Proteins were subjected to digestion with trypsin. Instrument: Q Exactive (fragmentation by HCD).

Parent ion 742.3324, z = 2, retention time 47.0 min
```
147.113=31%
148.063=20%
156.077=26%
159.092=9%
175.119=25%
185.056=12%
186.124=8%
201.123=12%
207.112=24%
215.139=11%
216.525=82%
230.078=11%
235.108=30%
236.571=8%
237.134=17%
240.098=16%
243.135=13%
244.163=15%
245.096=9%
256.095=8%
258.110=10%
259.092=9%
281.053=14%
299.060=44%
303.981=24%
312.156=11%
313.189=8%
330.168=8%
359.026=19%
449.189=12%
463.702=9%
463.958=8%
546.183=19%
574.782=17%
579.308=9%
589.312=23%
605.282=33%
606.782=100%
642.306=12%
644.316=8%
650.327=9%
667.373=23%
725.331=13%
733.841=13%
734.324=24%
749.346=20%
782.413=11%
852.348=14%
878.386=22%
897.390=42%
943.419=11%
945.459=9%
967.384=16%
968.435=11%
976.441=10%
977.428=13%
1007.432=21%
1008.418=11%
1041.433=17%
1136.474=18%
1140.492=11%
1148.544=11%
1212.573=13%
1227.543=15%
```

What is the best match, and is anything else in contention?
1. AYLEEEC[Carbamidomethyl]PGM[Oxidation]LR, firm, 99%

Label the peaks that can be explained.
175.119 y1, 589.312 y5, 749.346 y6, 878.386 y7, 1007.432 y8, 1136.474 y9, 235.108 b2, 207.112 a2